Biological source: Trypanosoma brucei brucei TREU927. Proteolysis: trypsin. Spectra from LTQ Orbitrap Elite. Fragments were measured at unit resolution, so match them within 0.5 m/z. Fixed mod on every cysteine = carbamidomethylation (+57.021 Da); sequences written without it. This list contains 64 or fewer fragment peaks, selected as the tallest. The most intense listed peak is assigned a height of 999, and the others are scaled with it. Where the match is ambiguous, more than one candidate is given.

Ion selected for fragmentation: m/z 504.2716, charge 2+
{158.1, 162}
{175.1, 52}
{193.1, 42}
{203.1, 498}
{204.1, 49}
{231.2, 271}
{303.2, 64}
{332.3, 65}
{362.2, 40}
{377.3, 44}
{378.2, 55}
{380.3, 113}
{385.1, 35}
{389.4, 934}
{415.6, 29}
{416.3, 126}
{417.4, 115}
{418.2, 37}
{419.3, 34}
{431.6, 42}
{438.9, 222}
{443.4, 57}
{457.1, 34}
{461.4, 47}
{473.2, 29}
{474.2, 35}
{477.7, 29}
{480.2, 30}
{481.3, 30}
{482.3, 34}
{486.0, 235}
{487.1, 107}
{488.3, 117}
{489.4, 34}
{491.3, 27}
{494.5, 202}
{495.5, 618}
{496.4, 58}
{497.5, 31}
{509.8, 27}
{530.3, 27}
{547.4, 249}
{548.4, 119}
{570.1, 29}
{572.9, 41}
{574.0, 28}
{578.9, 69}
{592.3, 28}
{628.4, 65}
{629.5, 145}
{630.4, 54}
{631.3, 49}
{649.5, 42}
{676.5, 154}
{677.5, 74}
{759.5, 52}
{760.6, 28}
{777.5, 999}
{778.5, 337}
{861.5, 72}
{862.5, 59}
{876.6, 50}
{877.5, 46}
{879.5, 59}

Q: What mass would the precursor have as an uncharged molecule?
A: 1006.529 Da [(m/z − 1.00728) × 2].

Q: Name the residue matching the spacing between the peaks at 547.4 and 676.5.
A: A difference of 129.1 is observed; it matches glutamate (E), residue mass 129.0.

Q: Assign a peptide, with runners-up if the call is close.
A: MVTEMIRK
Certainty: 0.99

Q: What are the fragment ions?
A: y2 at 303.2; y3 at 416.3; y4 at 547.4; y5 at 676.5; y6 at 777.5; y6^2 at 389.4; y7 at 876.6; y7^2 at 438.9; b2 at 231.2; b3 at 332.3; b4 at 461.4; b5 at 592.3; b7 at 861.5; y4-NH3 at 530.3; y6-H2O at 759.5; y6-H2O^2 at 380.3; a2 at 203.1; prec-H2O^2 at 495.5; y4+i at 548.4; y5+i at 677.5; y6-H2O+i at 760.6; y6+i at 778.5

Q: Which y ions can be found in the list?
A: y2, y3, y4, y5, y6 and y7.

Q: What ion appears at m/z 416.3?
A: m/z 416.3 = y3; the last 3 residues (IRK), charge 1+.

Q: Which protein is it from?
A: 50S ribosomal protein L17, putative (Tb08.11J15.1100, Q57YI7), residues 73 to 80.

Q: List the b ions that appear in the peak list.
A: b2, b3, b4, b5 and b7.